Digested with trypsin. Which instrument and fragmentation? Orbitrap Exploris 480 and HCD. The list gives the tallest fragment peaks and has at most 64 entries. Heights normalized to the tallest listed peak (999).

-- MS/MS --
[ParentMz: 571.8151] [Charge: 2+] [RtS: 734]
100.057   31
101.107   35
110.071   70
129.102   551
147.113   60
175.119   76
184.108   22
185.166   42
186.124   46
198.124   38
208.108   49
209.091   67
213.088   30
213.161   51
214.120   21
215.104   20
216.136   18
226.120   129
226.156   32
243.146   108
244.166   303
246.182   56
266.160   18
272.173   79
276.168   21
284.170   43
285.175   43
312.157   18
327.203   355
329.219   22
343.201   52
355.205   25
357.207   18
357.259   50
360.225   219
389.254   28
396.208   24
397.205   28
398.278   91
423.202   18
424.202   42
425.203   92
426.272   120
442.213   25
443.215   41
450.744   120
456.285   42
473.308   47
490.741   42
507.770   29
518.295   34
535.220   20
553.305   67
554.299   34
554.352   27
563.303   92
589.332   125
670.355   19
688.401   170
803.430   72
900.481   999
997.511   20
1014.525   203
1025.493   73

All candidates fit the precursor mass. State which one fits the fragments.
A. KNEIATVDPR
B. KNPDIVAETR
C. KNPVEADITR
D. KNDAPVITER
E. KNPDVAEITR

E

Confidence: 99%
What each peak is: 101.107 a1, 175.119 y1, 213.088 internal-PD, 215.104 internal-DV, 226.120 b2-NH3, 243.146 b2, 276.168 y2, 312.157 internal-PDV, 389.254 y3, 450.744 y8++, 507.770 y9++, 518.295 y4, 554.299 b5, 563.303 prec-NH3++, 589.332 y5, 688.401 y6, 803.430 y7, 900.481 y8, 1014.525 y9